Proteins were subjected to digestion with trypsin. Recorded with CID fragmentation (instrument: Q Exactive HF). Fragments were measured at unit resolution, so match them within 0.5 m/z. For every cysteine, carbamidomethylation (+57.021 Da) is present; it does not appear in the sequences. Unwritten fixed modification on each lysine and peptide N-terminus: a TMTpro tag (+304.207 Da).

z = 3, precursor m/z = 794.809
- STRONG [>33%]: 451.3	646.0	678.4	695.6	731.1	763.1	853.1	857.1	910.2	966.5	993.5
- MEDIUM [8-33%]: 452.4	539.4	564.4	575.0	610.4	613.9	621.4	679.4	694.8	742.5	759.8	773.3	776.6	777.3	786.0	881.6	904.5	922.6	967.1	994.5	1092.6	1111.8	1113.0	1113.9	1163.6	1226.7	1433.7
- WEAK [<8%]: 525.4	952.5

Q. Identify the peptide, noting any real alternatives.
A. KSPGVAAAVAEDGGLK
Assignment confidence: 99%
Could also be: none in contention

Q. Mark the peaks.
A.
451.3	y1
452.4	y1 iso1
539.4	b5++
564.4	y2
575.0	b6++
610.4	b7++
621.4	y3
646.0	b8++
678.4	y4
679.4	y4 iso1
695.6	b9++
731.1	b10++
853.1	b12++
881.6	b13++
904.5	y6-H2O or b3-NH3
910.2	b14++
922.6	y6
966.5	b15++
993.5	y7
994.5	y7 iso1
1092.6	y8
1163.6	y9

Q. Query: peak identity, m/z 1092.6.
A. m/z 1092.6 represents y8, namely the last 8 residues (VAEDGGLK), charge 1+.

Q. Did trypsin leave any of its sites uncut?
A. Yes: after K1 (1 in all).

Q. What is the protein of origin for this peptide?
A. DCN1-like protein 5 (DCUN1D5, Q9BTE7), residues 8 to 23.

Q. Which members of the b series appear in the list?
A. b5, b6, b7, b8, b9, b10, b12, b13, b14 and b15.